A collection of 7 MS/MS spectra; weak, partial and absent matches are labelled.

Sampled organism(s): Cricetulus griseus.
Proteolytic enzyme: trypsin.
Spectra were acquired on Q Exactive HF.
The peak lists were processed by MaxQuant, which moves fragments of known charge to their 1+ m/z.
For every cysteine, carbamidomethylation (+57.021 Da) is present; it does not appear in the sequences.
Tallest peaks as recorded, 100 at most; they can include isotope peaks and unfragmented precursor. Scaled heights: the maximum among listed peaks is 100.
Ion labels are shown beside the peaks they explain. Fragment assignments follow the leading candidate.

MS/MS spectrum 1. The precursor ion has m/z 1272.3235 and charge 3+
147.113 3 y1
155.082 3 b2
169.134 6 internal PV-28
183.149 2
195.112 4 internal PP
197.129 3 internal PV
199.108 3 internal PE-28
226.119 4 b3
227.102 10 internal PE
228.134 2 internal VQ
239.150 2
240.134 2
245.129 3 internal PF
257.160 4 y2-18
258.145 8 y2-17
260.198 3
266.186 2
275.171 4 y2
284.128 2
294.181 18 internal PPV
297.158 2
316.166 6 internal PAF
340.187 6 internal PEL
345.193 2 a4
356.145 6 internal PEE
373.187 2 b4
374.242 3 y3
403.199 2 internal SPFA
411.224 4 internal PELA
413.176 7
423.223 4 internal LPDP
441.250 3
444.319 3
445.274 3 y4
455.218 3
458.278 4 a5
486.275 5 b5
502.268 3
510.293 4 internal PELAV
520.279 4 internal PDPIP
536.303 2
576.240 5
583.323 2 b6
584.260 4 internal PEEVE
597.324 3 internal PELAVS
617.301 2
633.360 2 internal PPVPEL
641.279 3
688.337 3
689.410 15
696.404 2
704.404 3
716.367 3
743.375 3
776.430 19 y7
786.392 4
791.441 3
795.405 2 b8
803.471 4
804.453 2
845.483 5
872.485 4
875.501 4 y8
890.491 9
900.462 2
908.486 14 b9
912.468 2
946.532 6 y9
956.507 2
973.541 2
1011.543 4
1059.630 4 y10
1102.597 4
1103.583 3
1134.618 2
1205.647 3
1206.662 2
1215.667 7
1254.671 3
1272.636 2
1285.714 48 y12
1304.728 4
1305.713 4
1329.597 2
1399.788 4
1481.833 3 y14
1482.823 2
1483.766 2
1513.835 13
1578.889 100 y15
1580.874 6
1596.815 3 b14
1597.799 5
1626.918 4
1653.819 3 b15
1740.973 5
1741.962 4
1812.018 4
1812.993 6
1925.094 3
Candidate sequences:
1. GPAFLPDPIPWEYIGPEEVEPPVPELAVSPFAVQK (0.99)

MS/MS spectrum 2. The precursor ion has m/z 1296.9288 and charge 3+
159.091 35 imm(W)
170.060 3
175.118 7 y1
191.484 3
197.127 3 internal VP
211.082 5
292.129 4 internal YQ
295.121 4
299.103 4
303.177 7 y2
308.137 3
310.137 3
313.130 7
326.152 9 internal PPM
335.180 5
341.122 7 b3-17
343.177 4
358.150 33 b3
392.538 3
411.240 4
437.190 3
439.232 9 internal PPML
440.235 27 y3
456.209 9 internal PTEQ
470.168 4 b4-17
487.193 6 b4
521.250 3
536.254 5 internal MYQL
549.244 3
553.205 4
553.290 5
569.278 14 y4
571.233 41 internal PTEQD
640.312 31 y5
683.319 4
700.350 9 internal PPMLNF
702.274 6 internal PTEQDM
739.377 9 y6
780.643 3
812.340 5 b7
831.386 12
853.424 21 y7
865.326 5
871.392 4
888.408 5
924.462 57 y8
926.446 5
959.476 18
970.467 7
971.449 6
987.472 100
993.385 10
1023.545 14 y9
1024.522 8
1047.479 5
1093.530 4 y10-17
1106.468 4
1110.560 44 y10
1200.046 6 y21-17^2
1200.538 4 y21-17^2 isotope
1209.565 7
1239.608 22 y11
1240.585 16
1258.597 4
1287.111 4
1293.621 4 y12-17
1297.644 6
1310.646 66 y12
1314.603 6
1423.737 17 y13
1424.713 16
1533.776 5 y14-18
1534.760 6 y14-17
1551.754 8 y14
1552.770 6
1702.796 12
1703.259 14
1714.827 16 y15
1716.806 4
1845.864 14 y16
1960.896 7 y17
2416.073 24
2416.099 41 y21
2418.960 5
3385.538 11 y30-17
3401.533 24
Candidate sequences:
1. NGWEPPMLNFMGVPTEQDMYQLAESVANVAEHQR (0.99)

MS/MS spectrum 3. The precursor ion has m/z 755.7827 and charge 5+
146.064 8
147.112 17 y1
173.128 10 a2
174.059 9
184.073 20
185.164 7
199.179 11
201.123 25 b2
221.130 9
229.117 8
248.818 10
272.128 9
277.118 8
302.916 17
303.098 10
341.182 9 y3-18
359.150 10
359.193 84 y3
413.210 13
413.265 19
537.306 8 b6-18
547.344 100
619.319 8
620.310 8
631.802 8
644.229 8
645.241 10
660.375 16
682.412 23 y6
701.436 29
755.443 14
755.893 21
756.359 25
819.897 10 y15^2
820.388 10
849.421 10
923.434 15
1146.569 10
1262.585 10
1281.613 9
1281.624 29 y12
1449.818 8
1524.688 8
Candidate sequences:
1. ISPVASALETTFEVISTFSGVDLEGGTCSHPLIPDK (0.60)

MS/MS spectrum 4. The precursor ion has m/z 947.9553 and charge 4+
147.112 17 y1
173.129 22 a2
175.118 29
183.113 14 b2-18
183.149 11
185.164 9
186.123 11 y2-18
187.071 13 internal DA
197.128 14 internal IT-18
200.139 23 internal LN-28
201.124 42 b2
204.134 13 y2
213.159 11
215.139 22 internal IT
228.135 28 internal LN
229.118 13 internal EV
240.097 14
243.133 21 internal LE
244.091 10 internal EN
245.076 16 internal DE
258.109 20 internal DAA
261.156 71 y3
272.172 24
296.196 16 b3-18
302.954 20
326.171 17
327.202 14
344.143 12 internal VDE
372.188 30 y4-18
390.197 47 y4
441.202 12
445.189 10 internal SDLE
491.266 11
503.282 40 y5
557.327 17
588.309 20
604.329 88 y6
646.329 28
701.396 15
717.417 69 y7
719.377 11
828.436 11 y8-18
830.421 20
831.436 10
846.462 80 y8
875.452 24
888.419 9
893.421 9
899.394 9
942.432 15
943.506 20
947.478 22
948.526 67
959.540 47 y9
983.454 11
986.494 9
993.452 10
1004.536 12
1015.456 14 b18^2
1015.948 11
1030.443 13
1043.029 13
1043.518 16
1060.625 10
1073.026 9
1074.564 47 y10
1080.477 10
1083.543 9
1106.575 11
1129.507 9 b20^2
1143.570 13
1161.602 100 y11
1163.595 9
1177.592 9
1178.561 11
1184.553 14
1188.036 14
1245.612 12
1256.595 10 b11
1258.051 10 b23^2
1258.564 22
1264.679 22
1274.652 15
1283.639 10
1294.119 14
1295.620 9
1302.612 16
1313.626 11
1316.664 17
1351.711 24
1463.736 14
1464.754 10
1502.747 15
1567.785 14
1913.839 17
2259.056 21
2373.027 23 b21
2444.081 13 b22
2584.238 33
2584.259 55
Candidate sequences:
1. LSIM(+15.99)TSENHLNNSDKDVDEVDAALSDLEITLEGGK (0.98)

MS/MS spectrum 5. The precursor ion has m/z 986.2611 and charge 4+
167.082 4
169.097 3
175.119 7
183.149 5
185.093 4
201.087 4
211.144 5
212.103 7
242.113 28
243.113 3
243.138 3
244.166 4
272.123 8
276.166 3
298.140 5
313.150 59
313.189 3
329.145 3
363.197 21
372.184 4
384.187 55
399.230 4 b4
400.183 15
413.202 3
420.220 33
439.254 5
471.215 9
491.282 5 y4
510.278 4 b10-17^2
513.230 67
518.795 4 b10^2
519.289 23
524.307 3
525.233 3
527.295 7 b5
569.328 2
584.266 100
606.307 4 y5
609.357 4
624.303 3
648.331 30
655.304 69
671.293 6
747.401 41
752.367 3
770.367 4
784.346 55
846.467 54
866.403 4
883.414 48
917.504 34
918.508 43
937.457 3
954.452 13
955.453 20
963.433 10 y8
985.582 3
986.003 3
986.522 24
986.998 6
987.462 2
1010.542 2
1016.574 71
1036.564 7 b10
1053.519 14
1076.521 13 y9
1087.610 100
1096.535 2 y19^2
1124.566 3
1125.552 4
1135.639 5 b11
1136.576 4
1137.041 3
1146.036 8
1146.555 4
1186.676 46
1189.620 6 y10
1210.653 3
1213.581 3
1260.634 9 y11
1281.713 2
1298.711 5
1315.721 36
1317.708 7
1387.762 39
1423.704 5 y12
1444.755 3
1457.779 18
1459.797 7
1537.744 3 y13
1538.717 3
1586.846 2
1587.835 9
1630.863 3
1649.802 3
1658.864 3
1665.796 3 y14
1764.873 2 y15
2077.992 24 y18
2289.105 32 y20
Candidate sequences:
1. NKGVQPLLDAVLEYLPNPSEVQNYAILNQDDSKEK (0.90)

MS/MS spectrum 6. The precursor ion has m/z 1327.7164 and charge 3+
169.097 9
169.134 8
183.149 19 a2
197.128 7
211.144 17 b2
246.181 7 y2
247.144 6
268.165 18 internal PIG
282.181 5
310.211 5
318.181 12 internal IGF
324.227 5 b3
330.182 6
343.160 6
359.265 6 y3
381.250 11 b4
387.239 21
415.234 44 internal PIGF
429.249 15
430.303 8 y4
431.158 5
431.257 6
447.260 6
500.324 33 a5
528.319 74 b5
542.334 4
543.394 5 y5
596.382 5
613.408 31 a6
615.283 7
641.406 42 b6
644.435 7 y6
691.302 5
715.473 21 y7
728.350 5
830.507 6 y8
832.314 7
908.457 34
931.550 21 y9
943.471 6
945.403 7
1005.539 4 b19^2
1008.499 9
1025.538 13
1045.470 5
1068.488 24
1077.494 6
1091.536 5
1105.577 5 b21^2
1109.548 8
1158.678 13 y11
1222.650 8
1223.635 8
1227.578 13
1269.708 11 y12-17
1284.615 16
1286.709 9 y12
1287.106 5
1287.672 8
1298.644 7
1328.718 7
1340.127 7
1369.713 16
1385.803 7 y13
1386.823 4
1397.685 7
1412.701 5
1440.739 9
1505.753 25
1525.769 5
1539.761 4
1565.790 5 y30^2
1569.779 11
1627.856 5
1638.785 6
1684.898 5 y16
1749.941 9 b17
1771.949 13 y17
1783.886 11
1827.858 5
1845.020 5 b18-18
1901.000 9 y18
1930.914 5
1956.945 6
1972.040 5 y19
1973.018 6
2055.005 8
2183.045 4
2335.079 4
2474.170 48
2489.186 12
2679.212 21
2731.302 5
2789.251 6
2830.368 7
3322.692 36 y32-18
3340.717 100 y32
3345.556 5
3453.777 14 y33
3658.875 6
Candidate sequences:
1. IPIGFIPLGQTSSLSHTLFAESGNQVQNITDATLAIVK (0.99)

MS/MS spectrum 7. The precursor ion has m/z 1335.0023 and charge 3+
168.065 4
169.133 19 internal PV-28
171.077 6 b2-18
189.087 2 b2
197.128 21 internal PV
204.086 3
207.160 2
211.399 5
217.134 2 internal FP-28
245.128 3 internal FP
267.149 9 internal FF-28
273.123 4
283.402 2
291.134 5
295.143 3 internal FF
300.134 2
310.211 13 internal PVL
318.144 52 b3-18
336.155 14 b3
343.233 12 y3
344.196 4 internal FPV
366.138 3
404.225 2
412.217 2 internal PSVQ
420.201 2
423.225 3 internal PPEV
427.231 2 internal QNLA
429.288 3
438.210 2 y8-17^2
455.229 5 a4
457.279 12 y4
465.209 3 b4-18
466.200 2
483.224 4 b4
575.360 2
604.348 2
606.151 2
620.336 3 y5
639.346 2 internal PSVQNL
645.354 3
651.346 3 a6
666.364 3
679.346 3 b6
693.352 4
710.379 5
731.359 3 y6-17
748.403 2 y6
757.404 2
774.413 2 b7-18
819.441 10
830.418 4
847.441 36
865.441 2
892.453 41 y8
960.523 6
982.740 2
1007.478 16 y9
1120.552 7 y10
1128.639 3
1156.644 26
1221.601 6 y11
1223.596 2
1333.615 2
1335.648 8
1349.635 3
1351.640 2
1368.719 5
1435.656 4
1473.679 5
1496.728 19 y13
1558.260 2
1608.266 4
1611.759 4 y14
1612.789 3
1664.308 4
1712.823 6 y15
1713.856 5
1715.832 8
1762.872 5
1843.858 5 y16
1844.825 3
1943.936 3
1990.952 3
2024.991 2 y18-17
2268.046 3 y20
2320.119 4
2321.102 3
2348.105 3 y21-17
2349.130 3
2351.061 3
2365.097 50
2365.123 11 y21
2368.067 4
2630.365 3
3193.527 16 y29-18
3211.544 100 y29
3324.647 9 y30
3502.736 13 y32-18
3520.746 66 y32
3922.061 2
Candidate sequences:
1. STFFPVLPSVQNLAHPPEVVMTDFQTLDGSQYNPVK (0.99)